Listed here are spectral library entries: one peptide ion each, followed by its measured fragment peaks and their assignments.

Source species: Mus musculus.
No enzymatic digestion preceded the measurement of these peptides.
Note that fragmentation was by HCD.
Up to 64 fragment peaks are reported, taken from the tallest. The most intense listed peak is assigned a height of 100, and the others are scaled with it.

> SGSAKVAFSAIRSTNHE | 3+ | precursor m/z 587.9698
102.055 = 3 <immonium E>
110.072 = 48 <immonium H>
111.045 = 2
115.076 = 2
116.071 = 2
117.066 = 2 <a2>
120.081 = 5 <immonium F>
123.081 = 2
129.102 = 22
132.102 = 2
136.076 = 3
145.061 = 5 <b2>
148.060 = 4 <y1>
155.107 = 3
156.077 = 2
165.091 = 2
169.086 = 3
171.113 = 2 <int. VA>
200.139 = 5 <int. AK>
213.123 = 3
214.082 = 6 <b3-H2O>
232.093 = 7 <b3>
269.161 = 8
283.165 = 2
285.119 = 11 <y2>
303.130 = 2 <b4>
309.181 = 2
327.192 = 7
359.702 = 2
377.705 = 4
391.702 = 14
400.708 = 4
411.739 = 3
425.251 = 15
448.245 = 3
457.250 = 100
459.247 = 4
487.261 = 3
498.801 = 3
512.284 = 2 <b6-H2O>
529.619 = 2
530.294 = 5 <b6>
533.947 = 2
538.950 = 4
544.953 = 5
558.957 = 2 <y16+++>
576.290 = 4
581.286 = 3 <y10++>
581.340 = 2
581.964 = 10 <prec-H2O+++>
582.293 = 18 <prec-NH3+++>
601.330 = 2 <b7>
608.291 = 2 <y11-NH3++>
616.805 = 9 <y11++>
645.339 = 13
657.825 = 3 <y12-NH3++>
666.339 = 12 <y12++>
730.386 = 9 <y13++>
739.392 = 14 <b15++>
765.906 = 2 <y14++>
948.491 = 3
1014.498 = 2 <y9>
1047.558 = 3
1232.606 = 2 <y11>
How sure: high, 99%

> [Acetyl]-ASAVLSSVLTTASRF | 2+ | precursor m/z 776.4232
120.081 = 2 <immonium F>
141.066 = 1
166.086 = 2 <y1>
183.077 = 11 <b2-H2O>
184.074 = 9
184.170 = 2
185.165 = 2
201.087 = 8 <b2>
201.123 = 1 <int. LS>
226.119 = 10
226.130 = 4
227.114 = 2
236.212 = 7
244.129 = 4 <a3>
254.114 = 49 <b3-H2O>
256.129 = 1
258.145 = 3 <int. SAV>
262.151 = 2
272.124 = 100 <b3>
273.185 = 10
300.192 = 2 <int. VLS>
305.161 = 2 <y2-NH3>
322.188 = 8 <y2>
337.253 = 3
343.198 = 7 <a4>
353.182 = 1 <b4-H2O>
369.214 = 2
371.193 = 98 <b4>
371.228 = 1 <int. SAVL>
409.220 = 10 <y3>
446.400 = 8
462.267 = 7
480.257 = 11 <y4>
480.277 = 1
484.277 = 38 <b5>
499.263 = 2
517.273 = 2
535.284 = 2
553.298 = 4 <b6-H2O>
571.309 = 10 <b6>
581.305 = 12 <y5>
612.347 = 2
622.320 = 8
630.357 = 2
640.331 = 4 <b7-H2O>
648.368 = 2
682.352 = 21 <y6>
739.399 = 11 <b8-H2O>
795.436 = 27 <y7>
798.447 = 2
816.458 = 2
870.493 = 1 <b9>
885.479 = 3
894.505 = 11 <y8>
903.490 = 3
981.537 = 13 <y9>
998.563 = 3
1016.574 = 3
1032.548 = 2
1050.558 = 2 <y10-H2O>
1068.569 = 25 <y10>
1163.643 = 2 <y11-H2O>
1181.653 = 19 <y11>
1280.723 = 3 <y12>
How sure: high, 99%

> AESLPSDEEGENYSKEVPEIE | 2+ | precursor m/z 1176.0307
102.056 = 3 <immonium E>
120.081 = 4
129.103 = 11
130.050 = 2 <y1-H2O>
136.076 = 3 <immonium Y>
147.077 = 3
148.061 = 4 <y1>
173.092 = 5 <a2>
173.129 = 4 <int. SL-CO>
184.074 = 2
185.092 = 3 <int. PS>
190.053 = 2
199.108 = 10 <int. PE-CO>
201.087 = 16 <b2>
201.124 = 2 <int. SL>
215.139 = 2
227.103 = 51 <int. PE>
261.145 = 22 <y2>
270.109 = 26 <b3-H2O>
288.119 = 32 <b3>
300.119 = 6 <int. PSD>
340.187 = 28 <int. PEI>
355.198 = 8
373.209 = 6 <a4>
374.157 = 2
383.193 = 13 <b4-H2O>
401.204 = 4 <b4>
429.162 = 5 <int. PSDE>
469.230 = 4 <y4-H2O>
487.241 = 100 <y4>
558.205 = 4 <int. PSDEE>
586.309 = 5 <y5>
633.328 = 4
721.352 = 2
744.270 = 3
746.482 = 4
843.445 = 2 <y7>
845.860 = 2
858.312 = 2
902.399 = 4
907.417 = 5
926.466 = 3
930.480 = 5 <y8>
975.927 = 12 <y17++>
983.506 = 2
1021.377 = 2
1036.460 = 3
1093.545 = 2 <y9>
1165.501 = 2
1207.586 = 3 <y10>
1236.502 = 2
1365.547 = 4
1393.652 = 3 <y12>
1464.614 = 22
1522.693 = 2 <y13>
1578.702 = 2
1651.737 = 2 <y14>
1664.736 = 2
1765.746 = 6 <b16>
1836.818 = 2 <a17>
1846.801 = 3 <b17-H2O>
1853.802 = 2 <y16>
1864.813 = 28 <b17>
1950.852 = 14 <y17>
How sure: high, 99%